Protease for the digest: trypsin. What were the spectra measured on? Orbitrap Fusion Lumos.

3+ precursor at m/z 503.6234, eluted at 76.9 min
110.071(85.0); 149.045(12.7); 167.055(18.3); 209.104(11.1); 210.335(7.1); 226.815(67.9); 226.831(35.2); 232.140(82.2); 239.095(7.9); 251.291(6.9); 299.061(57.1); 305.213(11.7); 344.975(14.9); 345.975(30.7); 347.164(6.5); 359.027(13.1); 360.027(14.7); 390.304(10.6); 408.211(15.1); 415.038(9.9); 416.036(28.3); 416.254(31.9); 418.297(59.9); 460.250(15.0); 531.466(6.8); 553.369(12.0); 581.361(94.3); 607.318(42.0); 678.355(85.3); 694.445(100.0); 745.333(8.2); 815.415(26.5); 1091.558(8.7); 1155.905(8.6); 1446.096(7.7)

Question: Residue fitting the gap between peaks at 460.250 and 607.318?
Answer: The gap comes to 147.068. The residue that fits is phenylalanine (F), residue mass 147.068.

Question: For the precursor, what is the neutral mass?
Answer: Neutral mass = 3 × (m/z − 1.00728) = 1507.848 Da.

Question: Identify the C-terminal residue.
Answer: Arginine, symbol R.

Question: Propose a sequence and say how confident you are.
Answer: [TMTpro]-IYLHAFLDGR
How sure: secure, 99%

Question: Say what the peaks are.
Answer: imm. H = 110.071; int(HA) = 209.104; y2 = 232.140; whole tag = 305.213; y3 = 347.164; a1 = 390.304; y7^2 = 408.211; b4^2 = 416.254; b1 = 418.297; y4 = 460.250; a2 = 553.369; b2 = 581.361; y5 = 607.318; y6 = 678.355; b3 = 694.445; y7 = 815.415; y9 = 1091.558